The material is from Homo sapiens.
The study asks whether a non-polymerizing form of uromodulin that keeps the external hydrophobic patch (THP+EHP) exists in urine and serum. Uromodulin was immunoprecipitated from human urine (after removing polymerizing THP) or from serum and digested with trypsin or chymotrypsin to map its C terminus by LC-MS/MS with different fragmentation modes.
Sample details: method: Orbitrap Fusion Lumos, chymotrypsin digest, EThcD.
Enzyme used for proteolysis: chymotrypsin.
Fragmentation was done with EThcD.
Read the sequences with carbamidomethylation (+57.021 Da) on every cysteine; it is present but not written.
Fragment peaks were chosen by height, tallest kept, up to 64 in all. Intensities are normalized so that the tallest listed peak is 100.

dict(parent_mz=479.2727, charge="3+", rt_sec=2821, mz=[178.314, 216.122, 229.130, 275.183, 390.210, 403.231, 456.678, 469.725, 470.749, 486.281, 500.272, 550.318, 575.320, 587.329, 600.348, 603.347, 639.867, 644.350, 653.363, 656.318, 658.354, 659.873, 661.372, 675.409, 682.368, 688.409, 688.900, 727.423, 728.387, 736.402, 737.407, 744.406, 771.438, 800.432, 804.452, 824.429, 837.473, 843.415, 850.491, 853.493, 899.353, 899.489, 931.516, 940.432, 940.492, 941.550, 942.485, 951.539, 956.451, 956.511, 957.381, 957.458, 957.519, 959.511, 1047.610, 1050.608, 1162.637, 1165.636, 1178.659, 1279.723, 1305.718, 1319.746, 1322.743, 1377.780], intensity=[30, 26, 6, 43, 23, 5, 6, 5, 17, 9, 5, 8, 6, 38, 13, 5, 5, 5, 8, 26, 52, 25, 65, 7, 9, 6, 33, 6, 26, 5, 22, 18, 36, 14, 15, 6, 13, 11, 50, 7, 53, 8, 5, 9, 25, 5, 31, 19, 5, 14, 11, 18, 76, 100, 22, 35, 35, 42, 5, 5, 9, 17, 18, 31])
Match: TRDLPHITVDRL, 0.99
Mods: none | Elemental formula: C62H106N20O19 | Calculated mass: 1434.7943 Da | Mass error: +1.4 ppm | Share of listed intensity explained: 38% | Bonds covered: 10 of 11 | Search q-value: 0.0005 | Protein: Matrilysin (MMP7, P09237) | Residues: 117-128 | Stretches of unproven order: L4-P5
Explained peaks: 661.37 is c11++, 850.49 is c7+, 275.18 is c2+, 1165.64 is c10+, 587.33 is z5+, 1162.64 is z10+, 1050.61 is c9+, 659.87 is z11++, 390.21 is c3+, 1047.61 is z9+, 737.41 is c6+, 951.54 is c8+, 1319.75 is z11+H+, 600.35 is c5+, 837.47 is z7+, 486.28 is z4+, 853.49 is y7+, 603.35 is y5+, 736.40 is c6-H+, 644.35 is b11-NH3++, 1178.66 is y10+, 403.23 is y3+